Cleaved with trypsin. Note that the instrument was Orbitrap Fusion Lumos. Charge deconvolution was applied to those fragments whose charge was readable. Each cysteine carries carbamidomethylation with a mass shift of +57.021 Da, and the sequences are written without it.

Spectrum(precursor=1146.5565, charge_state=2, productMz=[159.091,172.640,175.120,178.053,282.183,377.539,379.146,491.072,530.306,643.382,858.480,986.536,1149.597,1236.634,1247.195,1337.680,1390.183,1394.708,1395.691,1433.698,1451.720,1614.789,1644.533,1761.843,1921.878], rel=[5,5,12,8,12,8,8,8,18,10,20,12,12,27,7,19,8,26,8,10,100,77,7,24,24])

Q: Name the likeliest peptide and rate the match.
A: LSVACFYGGTSYQSQINQIR, almost certain, 99%

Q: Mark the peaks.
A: 175.120 [y1], 282.183 [b3-H2O], 379.146 [int ACF], 530.306 [y4], 643.382 [y5], 858.480 [y7], 986.536 [y8], 1149.597 [y9], 1236.634 [y10], 1337.680 [y11], 1394.708 [y12], 1433.698 [y13-H2O], 1451.720 [y13], 1614.789 [y14], 1761.843 [y15], 1921.878 [y16]

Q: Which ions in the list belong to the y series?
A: y1, y4, y5, y7, y8, y9, y10, y11, y12, y13, y14, y15 and y16.

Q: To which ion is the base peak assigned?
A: m/z 1451.720 is y13: the last 13 residues (GGTSYQSQINQIR), charge 1+.

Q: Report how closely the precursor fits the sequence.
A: The mass error is -0.9 ppm, as the calculated m/z is 1146.5575.

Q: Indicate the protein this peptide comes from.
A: ATP-dependent RNA helicase DDX50 (Ddx50, Q99MJ9), residues 235 to 254.